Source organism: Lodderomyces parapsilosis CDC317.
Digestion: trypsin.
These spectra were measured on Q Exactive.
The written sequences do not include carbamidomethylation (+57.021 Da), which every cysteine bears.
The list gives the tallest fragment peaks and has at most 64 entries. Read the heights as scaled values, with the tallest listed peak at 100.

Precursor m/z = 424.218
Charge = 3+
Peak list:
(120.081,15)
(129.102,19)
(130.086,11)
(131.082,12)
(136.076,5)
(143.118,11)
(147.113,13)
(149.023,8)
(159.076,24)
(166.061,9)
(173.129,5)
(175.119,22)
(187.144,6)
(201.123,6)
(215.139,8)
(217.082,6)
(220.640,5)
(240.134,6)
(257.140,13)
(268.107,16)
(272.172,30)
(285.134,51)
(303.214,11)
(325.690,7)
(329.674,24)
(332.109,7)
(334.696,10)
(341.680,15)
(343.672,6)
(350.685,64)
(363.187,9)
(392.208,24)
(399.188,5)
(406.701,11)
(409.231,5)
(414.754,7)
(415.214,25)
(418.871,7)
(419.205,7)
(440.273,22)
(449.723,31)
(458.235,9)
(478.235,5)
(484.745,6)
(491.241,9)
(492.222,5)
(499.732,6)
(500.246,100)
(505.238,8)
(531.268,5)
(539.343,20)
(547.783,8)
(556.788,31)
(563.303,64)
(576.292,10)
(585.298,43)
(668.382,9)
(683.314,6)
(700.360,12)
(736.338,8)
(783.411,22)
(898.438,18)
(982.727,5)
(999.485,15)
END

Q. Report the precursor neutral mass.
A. Using (m/z − 1.00728) × 3, the mass is 1269.632 Da.

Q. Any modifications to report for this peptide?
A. None.

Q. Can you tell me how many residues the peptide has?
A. Its length is 11 residues.

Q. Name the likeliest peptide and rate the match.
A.
* TGLTDDEVHKR, probability 99%

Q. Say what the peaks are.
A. a2 = 131.082, b2 = 159.076, y1 = 175.119, LT-CO internal = 187.144, LT internal = 215.139, TD internal = 217.082, y3²⁺ = 220.640, y2 = 303.214, y5-H2O²⁺ = 325.690, TDD internal = 332.109, y5²⁺ = 334.696, y6²⁺ = 392.208, y3 = 440.273, y7²⁺ = 449.723, y8-H2O²⁺ = 491.241, y8²⁺ = 500.246, y4 = 539.343, y9-H2O²⁺ = 547.783, y9²⁺ = 556.788, y10-H2O²⁺ = 576.292, y10²⁺ = 585.298, y5 = 668.382, y6 = 783.411, y7 = 898.438, y8 = 999.485

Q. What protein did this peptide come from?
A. Plasma membrane ATPase (PMA1, G8BGS3, Candida parapsilosis), residues 66 to 76.

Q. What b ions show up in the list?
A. b2.